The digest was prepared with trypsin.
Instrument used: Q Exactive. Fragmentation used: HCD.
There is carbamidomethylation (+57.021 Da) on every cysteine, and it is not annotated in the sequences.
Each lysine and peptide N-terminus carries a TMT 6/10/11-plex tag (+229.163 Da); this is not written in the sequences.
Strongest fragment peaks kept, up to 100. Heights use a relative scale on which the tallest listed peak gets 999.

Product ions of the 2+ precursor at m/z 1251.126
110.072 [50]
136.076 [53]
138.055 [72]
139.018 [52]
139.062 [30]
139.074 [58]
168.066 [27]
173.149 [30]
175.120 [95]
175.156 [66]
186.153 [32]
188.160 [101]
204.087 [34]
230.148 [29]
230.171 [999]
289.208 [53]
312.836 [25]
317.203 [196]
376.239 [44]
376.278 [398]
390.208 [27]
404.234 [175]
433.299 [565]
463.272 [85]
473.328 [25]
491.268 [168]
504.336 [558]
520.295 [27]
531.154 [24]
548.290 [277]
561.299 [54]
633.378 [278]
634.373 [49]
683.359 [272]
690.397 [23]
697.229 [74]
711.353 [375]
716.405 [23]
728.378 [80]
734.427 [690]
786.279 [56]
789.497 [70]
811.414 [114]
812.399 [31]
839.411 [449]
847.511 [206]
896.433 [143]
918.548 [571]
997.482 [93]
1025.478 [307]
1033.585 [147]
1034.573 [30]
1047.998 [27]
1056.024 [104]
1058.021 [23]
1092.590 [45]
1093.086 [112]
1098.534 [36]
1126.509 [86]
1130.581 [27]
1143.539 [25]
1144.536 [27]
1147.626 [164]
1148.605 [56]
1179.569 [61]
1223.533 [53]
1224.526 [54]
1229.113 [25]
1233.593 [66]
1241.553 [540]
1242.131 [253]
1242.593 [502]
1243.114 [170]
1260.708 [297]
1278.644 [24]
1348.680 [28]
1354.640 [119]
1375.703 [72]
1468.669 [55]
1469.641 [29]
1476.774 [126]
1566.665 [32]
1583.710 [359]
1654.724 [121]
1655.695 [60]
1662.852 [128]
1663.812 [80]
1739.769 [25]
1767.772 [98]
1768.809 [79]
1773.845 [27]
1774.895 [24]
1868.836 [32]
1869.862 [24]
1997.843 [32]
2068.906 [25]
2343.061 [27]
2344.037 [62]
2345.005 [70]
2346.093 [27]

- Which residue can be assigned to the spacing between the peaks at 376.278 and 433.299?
  The gap equals 57.021 and corresponds to glycine (G), which has a residue mass of 57.021.

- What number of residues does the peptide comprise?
  The peptide is 20 residues long.

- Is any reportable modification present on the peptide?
  Negative.

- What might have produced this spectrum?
    SSSGYQGETDLNDAITEAGK | high

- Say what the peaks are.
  [(136.076, "immonium Y"), (230.171, "intact tag"), (289.208, "a_1"), (317.203, "b_1"), (376.239, "a_2"), (376.278, "y_1"), (404.234, "b_2"), (433.299, "y_2"), (463.272, "a_3"), (491.268, "b_3"), (504.336, "y_3"), (520.295, "a_4"), (548.290, "b_4"), (633.378, "y_4"), (683.359, "a_5"), (711.353, "b_5"), (734.427, "y_5"), (811.414, "a_6"), (839.411, "b_6"), (847.511, "y_6"), (896.433, "b_7"), (918.548, "y_7"), (997.482, "y_17-NH3^2"), (1025.478, "b_8"), (1033.585, "y_8"), (1130.581, "y_9-NH3"), (1147.626, "y_9"), (1223.533, "b_10-H2O"), (1224.526, "b_10-NH3"), (1241.553, "b_10"), (1242.131, "p-H2O^2"), (1260.708, "y_10"), (1354.640, "b_11"), (1468.669, "b_12"), (1476.774, "y_12"), (1566.665, "b_13-NH3"), (1583.710, "b_13"), (1654.724, "b_14"), (1662.852, "y_14")]

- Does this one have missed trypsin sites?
  The peptide contains none.

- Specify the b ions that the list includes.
  b1, b2, b3, b4, b5, b6, b7, b8, b10, b11, b12, b13 and b14.

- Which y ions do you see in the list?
  y1, y2, y3, y4, y5, y6, y7, y8, y9, y10, y12 and y14.

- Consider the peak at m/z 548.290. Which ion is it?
  The m/z 548.290 peak is b_4, meaning the first 4 residues (SSSG), charge 1+.